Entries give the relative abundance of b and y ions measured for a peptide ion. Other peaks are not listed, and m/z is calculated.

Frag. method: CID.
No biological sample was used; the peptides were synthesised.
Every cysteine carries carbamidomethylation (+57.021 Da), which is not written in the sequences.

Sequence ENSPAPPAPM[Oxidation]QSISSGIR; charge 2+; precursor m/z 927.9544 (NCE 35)
432.2565	1	y_4
499.2147	1	b_5
519.2885	4	y_5
632.3726	1	y_6
678.8506	100	y_13 2+
719.4046	2	y_7
762.8956	19	y_15 2+
764.3574	8	b_8
806.4116	14	y_16 2+
847.4632	2	y_8
863.4330	2	y_17 2+
1091.5514	24	y_10
1259.6412	3	y_12
1336.6201	2	b_13
1356.6940	19	y_13
1680.7898	2	b_17

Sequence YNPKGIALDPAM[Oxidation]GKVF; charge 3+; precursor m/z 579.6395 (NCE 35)
166.0863	3	y_1
265.1547	3	y_2
278.1135	13	b_2
372.7056	2	b_7 2+
375.1663	1	b_3
383.2018	62	y_7 2+
393.2496	1	y_3
429.2476	7	b_8 2+
440.7153	18	y_8 2+
450.2711	6	y_4
486.7611	21	b_9 2+
497.2573	17	y_9 2+
503.2613	4	b_4
532.7759	7	y_10 2+
535.2875	8	b_10 2+
560.2827	13	b_5
570.8060	18	b_11 2+
597.3065	11	y_5
644.3237	7	b_12 2+
668.3436	5	y_6
672.8345	2	b_13 2+
673.3668	5	b_6
681.8762	2	y_13 2+
730.4025	67	y_14 2+
736.8820	23	b_14 2+
744.4039	5	b_7
765.3964	24	y_7
786.4161	100	b_15 2+
787.4240	43	y_15 2+
857.4880	7	b_8
880.4233	7	y_8
972.5149	30	b_9
993.5074	2	y_9

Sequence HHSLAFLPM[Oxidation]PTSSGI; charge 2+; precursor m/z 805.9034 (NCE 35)
275.1251	6	b_2
276.1554	1	y_3
362.1571	1	b_3
363.1874	4	y_4
475.2412	4	b_4
525.7631	6	b_9 2+
546.2783	12	b_5
561.2878	100	y_6
574.2895	1	b_10 2+
624.8134	9	b_11 2+
693.3467	64	b_6
708.3232	10	y_7
711.8453	15	b_13 2+
740.3561	19	b_14 2+
903.4835	5	b_8
918.4601	54	y_9
1050.5189	74	b_9
1065.5286	12	y_10
1136.5657	7	y_11
1248.6194	7	b_11
1249.6497	6	y_12
1336.6818	4	y_13